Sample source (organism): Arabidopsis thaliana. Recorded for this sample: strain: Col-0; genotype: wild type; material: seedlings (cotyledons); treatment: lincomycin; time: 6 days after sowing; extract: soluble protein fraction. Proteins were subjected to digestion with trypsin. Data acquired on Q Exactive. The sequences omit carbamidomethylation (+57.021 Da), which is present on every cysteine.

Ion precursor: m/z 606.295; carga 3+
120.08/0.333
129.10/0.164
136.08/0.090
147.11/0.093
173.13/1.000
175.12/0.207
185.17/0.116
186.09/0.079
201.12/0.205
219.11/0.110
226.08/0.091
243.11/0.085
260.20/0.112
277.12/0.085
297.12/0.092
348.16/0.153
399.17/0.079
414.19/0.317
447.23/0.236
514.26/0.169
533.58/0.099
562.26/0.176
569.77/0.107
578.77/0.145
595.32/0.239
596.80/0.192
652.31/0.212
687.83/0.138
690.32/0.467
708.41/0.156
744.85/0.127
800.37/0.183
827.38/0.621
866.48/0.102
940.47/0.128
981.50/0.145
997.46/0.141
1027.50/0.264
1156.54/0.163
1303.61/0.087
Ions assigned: immonium F 120.08, a2 173.13, y1 175.12, int. NA 186.09, b2 201.12, int. AF 219.11, int. QN 243.11, int. FE 277.12, int. AFE 348.16, y7²⁺ 414.19, y4 447.23, y5 562.26, y10-H2O²⁺ 569.77, y10²⁺ 578.77, y11²⁺ 652.31, y12²⁺ 687.83, y6 690.32, y13²⁺ 744.85, y14-NH3²⁺ 800.37, y7 827.38, y8 940.47, y9 1027.50, y10 1156.54, y11 1303.61
Potential peptides:
#1 SLQNAFESIHQDNSAR (0.99)
Mods: none
Molecular formula: C75H117N25O28
Monoisotopic mass: 1815.8500 Da
Share of listed intensity explained: 73%
Backbone bonds with an ion: 12 of 15
From protein: Probable enoyl-CoA hydratase 2, mitochondrial (At4g16800, F4JML5)
Position in protein: 76-91
Protein's organism: Arabidopsis thaliana
Precursor neutral mass: 1815.863 Da